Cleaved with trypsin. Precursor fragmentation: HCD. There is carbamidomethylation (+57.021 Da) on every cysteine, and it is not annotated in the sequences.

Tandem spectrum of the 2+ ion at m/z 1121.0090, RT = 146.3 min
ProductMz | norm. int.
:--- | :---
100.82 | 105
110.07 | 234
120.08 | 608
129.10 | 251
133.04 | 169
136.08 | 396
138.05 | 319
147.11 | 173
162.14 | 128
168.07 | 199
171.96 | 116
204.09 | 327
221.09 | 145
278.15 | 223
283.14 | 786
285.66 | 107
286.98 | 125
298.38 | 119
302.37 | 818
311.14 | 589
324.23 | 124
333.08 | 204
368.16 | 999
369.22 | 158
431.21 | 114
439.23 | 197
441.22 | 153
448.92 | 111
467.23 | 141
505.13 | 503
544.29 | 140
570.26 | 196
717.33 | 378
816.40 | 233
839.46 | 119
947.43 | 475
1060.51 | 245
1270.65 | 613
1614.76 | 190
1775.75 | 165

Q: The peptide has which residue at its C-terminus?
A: Lysine, K.

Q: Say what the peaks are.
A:
* 120.08 = imm. F
* 129.10 = y1-H2O
* 133.04 = imm. C(cam)
* 136.08 = imm. Y
* 147.11 = y1
* 221.09 = int(YG)
* 278.15 = y2
* 283.14 = a2
* 311.14 = b2
* 324.23 = int(PLI)
* 333.08 = int(CGD)
* 368.16 = b3
* 439.23 = a4
* 441.22 = y3
* 467.23 = b4
* 570.26 = y4
* 717.33 = y5
* 816.40 = y6
* 947.43 = y7
* 1060.51 = y8
* 1270.65 = y10
* 1614.76 = y14

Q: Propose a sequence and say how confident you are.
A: FYGVCGDGDPLIMVFEYMK - near certain

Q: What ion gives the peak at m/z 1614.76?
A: m/z 1614.76: y14, the last 14 residues (GDGDPLIMVFEYMK), charge 1+.

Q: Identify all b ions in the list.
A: b2, b3 and b4.

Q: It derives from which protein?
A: NT-3 growth factor receptor (Ntrk3, Q6VNS1, Mus musculus), residues 603 to 621 (not unique: other genes encoding it, 1).

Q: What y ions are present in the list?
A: y1, y2, y3, y4, y5, y6, y7, y8, y10 and y14.